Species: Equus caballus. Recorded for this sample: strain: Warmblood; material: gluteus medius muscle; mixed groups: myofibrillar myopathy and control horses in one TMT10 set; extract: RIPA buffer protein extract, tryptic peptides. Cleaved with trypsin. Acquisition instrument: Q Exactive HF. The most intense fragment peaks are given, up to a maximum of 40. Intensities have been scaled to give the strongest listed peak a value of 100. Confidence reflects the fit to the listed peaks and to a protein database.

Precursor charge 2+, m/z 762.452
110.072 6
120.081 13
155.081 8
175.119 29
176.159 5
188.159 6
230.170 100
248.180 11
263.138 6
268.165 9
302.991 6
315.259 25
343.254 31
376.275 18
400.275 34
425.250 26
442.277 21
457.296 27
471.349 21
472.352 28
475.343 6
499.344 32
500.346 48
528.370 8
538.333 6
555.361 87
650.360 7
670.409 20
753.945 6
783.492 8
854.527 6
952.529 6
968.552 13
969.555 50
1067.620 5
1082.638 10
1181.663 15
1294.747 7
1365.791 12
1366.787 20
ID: [+229.1629]-LNVNIADLPGLR
Confidence: 99%
Runners-up: n/a
Formula: C65[13C]4H119N18[15N]O19
Monoisotopic mass: 1522.9034 Da
Organism: Equus caballus
Stretches of unproven order: P9-L11
Peak labels: internal-PG 155.081; y1 175.119; tag ion 230.170; internal-LPG 268.165; a1 315.259; b1 343.254; y4-17 425.250; y4 442.277; b2 457.296; a3 528.370; y5-17 538.333; y5 555.361; b4 670.409; parent-17^2 753.945; b5 783.492; b6 854.527; b7-17 952.529; y9 968.552; b7 969.555; y10 1067.620; b8 1082.638; y11 1181.663